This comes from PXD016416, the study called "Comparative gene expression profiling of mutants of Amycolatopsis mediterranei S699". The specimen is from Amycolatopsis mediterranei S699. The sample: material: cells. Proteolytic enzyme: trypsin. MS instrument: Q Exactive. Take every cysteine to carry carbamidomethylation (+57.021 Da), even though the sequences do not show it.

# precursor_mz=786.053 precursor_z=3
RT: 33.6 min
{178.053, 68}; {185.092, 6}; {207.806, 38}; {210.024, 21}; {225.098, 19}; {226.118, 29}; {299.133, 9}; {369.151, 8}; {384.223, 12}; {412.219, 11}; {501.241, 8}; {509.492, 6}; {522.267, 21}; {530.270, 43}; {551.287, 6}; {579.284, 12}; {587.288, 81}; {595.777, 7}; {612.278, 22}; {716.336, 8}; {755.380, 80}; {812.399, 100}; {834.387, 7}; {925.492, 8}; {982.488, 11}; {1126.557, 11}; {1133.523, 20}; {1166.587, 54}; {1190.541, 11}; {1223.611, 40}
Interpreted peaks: no assignments
Potential peptides: unknown